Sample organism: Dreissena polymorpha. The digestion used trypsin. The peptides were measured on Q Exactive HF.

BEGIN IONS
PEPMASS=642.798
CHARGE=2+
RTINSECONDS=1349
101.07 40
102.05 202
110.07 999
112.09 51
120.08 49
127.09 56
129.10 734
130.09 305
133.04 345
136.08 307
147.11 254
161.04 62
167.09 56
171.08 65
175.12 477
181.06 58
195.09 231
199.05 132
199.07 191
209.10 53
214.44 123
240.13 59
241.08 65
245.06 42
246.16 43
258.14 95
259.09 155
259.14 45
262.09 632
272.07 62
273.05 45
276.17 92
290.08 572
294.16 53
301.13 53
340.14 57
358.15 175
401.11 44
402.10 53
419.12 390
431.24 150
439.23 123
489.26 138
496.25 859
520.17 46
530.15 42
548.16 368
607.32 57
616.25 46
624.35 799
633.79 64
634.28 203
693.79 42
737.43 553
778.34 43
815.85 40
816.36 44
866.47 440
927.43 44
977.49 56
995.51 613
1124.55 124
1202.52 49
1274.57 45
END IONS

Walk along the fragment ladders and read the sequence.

The 2+ precursor ion, m/z 642.798, has neutral mass 1283.581 Da.

y series, C-terminal end first, starting from the mass of water plus a proton (19.018):
y1 175.12: +156.10 = R
y2 276.17: +101.05 = T
y3 439.23: +163.06 = Y
y4 496.25: +57.02 = G
y5 624.35: +128.10 = K
y6 737.43: +113.08 = L/I
y7 866.47: +129.04 = E
y8 995.51: +129.04 = E
y9 1124.55: +129.04 = E
Subtract the last y ion from the whole peptide (MH+): 160.04 = C(+57.02)

b series read N-terminus first; origin at a proton (1.007):
b2 290.08: +289.07 = maybe C(+57.02) + E; order not shown
b3 419.12: +129.04 = E
b4 548.16: +129.04 = E

C(cam)EEEIKGYTR matches; calculated mass 1283.582 Da. These steps cannot tell L from I.

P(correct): 99%
Fragment matches:
175.12: y1
276.17: y2
439.23: y3
496.25: y4
624.35: y5
737.43: y6
866.47: y7
995.51: y8
1124.55: y9
290.08: b2
419.12: b3
548.16: b4
259.14: y2-NH3
607.32: y5-NH3
489.26: y8-H2O^2
272.07: b2-H2O
401.11: b3-H2O
530.15: b4-H2O
133.04: a1
262.09: a2
520.17: a4
633.79: parent-H2O^2
634.28: parent-NH3^2
241.08: internal-EE-H2O
259.09: internal-EE
102.05: Imm-E
112.09: Imm-R-NH3
136.08: Imm-Y